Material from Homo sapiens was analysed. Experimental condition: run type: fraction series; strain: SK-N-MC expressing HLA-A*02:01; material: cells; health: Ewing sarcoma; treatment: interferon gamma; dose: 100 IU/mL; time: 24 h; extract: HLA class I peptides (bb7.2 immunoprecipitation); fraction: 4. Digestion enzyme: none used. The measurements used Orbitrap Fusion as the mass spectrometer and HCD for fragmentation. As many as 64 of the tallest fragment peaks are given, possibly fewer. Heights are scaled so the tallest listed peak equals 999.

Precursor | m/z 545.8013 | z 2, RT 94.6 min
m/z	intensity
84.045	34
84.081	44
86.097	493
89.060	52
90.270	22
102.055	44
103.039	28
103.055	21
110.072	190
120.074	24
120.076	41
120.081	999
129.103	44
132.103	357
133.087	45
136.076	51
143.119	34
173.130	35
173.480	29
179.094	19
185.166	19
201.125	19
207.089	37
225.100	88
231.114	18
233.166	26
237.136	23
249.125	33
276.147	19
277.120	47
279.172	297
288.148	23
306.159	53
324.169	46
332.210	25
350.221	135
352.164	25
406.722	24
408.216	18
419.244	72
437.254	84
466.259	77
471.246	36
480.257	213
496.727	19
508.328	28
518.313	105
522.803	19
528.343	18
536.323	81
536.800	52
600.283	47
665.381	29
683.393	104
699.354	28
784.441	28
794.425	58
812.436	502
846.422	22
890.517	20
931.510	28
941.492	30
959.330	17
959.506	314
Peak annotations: 132.103 [y1 +L], 279.172 [y2 +F], 408.216 [y3 +E], 350.221 [b3 +IVH], 437.254 [b4 +S], 536.323 [b5 +V], 683.393 [b6 +F], 812.436 [b7 +E], 406.722 [b7++], 959.506 [b8 +F], 480.257 [b8++], 332.210 [b3-H2O], 419.244 [b4-H2O], 518.313 [b5-H2O], 665.381 [b6-H2O], 794.425 [b7-H2O], 941.492 [b8-H2O], 185.166 [a2], 508.328 [a5], 784.441 [a7], 931.510 [a8], 536.800 [precursor-H2O++], 207.089 [int. HS-H2O], 225.100 [int. HS], 237.136 [int. VH], 249.125 [int. FE-CO], 277.120 [int. FE], 306.159 [int. VHS-H2O], 324.169 [int. VHS], 84.045 [immonium E-H2O], 86.097 [immonium L/I], 102.055 [immonium E], 110.072 [immonium H], 120.081 [immonium F]
Interpretation: IVHSVFEFL, confident
Mass error: +2.0 ppm; Species: Homo sapiens; Precursor neutral mass: 1089.588 Da